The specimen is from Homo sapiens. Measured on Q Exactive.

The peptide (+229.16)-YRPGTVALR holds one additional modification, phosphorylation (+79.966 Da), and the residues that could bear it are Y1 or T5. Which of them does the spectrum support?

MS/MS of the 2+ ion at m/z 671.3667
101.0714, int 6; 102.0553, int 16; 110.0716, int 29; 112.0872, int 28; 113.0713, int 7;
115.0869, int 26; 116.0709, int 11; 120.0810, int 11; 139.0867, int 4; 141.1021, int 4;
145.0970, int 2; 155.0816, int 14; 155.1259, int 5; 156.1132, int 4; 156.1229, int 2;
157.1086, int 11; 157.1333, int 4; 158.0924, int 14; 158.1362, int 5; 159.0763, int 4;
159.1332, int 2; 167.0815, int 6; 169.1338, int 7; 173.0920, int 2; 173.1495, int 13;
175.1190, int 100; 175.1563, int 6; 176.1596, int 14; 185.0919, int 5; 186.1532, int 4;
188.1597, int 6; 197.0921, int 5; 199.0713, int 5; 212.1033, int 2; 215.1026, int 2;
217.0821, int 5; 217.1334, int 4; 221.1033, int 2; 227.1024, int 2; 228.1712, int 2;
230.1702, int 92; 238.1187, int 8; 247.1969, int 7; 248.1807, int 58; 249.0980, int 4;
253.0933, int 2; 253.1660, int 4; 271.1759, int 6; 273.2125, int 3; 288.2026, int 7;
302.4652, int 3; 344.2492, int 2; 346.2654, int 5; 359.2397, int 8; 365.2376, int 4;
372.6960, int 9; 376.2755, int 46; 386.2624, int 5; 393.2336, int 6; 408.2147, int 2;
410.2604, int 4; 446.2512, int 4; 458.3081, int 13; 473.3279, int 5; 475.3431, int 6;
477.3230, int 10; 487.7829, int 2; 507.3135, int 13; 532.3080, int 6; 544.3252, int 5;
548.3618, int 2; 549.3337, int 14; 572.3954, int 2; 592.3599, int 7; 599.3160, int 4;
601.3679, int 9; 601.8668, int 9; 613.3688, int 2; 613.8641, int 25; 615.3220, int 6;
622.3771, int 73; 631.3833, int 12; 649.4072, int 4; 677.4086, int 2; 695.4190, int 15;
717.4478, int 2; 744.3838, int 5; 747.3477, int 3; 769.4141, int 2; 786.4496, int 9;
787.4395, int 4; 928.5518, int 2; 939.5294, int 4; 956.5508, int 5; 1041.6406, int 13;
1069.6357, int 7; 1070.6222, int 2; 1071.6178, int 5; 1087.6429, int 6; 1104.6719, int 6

The assignment to T5 agrees with b1 at 393.2336 and b2 at 549.3337, while the assignment to Y1 does not. The site is T5, that is, (+229.16)-YRPGT(+79.97)VALR.

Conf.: 0.99
Interpreted peaks: 112.0872 (imm R-NH3) | 157.1086 (y1-H2O) | 158.0924 (y1-NH3) | 175.1190 (y1) | 230.1702 (intact tag) | 271.1759 (y2-NH3) | 288.2026 (y2) | 359.2397 (y3) | 365.2376 (a1) | 393.2336 (b1) | 458.3081 (y4) | 532.3080 (b2-NH3) | 549.3337 (b2) | 622.3771 (parent-H3PO4++) | 695.4190 (y7-H3PO4) | 786.4496 (b5-H3PO4) | 787.4395 (b5-H3PO4 13C) | 956.5508 (b7-H3PO4) | 1069.6357 (b8-H3PO4) | 1070.6222 (b8-H3PO4 13C)